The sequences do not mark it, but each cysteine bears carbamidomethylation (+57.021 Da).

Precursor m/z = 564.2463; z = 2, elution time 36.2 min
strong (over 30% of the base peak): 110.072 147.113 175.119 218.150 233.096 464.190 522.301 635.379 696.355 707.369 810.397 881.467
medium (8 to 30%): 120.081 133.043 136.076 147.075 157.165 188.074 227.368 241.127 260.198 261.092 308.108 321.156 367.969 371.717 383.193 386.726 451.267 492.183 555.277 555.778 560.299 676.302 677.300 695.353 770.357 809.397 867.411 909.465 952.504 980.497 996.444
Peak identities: immonium F at 120.081; immonium C(cam) at 133.043; y1 at 147.113; a2 at 233.096; y2 at 260.198; b2 at 261.092; y5 at 560.299; y6 at 707.369; y7 at 867.411; y8 at 996.444
Possible peptides: {"MECFNADLK": 0.99}
Mods: only the fixed ones
Elemental formula: C47H74N12O16S2
Explained intensity: 24%
Bond coverage: 6 of 8
Organism: Homo sapiens

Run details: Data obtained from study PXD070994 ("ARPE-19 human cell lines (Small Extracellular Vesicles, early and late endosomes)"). The sample comes from Homo sapiens. Sample details: strain: ARPE-19; material: late endosomes; genotype: wild type. The proteins underwent trypsin digestion. MS instrument: Q Exactive HF.